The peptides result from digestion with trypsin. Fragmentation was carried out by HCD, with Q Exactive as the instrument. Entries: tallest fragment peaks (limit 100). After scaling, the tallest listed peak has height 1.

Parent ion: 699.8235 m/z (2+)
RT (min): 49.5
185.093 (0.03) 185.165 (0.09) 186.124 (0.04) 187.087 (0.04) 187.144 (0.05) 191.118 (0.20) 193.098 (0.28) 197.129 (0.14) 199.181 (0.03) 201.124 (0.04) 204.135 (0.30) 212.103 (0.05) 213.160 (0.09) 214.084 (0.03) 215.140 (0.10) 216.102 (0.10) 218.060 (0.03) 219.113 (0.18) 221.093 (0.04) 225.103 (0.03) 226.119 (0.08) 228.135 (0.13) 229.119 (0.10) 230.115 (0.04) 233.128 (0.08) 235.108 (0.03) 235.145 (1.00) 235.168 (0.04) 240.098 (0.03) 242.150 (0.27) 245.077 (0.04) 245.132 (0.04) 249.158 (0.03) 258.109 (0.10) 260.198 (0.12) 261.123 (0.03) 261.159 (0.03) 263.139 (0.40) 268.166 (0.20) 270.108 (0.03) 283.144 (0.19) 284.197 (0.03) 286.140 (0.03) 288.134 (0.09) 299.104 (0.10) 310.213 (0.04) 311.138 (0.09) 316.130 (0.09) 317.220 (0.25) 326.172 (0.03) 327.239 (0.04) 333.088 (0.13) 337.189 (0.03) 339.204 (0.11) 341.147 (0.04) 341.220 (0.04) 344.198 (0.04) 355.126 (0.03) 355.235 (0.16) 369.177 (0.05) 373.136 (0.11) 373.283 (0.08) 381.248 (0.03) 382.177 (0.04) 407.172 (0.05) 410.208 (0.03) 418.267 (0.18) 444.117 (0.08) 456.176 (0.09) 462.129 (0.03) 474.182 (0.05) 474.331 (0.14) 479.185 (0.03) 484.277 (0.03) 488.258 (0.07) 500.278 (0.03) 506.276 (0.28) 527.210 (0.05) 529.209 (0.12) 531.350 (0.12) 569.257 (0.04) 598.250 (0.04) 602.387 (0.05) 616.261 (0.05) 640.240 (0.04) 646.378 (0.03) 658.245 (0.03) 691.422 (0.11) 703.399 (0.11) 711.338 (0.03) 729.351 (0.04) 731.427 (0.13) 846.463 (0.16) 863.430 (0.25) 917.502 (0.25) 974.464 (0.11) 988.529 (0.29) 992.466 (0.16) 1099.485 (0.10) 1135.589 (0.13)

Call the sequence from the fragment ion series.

The uncharged mass of the precursor at m/z 699.8235 (2+) is 1397.632 Da.

y ladder, read from the C-terminal end, beginning with water plus a proton (19.018):
y2 204.135: +185.117 = possibly G + K (order not shown)
y3 317.220: +113.085 = L/I
y4 418.267: +101.047 = T
y5 531.350: +113.083 = L/I
y6 646.378: +115.028 = D
y7 703.399: +57.021 = G
y8 863.430: +160.031 = C(+57.02)
y9 992.466: +129.036 = E
From the last y ion to the whole peptide (MH+): 406.17 = a stretch that the mass alone does not identify

b series | from N-terminus | start H+ (1.007):
b2 221.093: +220.086 = possibly G + Y (order not shown)
b3 407.172: +186.079 = W

Combined: [gap 220.086]WEC[+57.0215]GDLTL[gap 185.117]. These steps give only the mass of each gap. Each L may be isoleucine.

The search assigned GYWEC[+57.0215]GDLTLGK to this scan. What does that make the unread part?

220.086: GY, 220.085 by calculation
185.117: GK, 185.116 by calculation
Calculated mass 1397.629 Da; observed 1397.632 Da.

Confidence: very high
Peak labels: 186.124 y2-H2O; 193.098 a2; 204.135 y2; 221.093 b2; 317.220 y3; 407.172 b3; 418.267 y4; 531.350 y5; 646.378 y6; 703.399 y7; 863.430 y8; 974.464 y9-H2O; 992.466 y9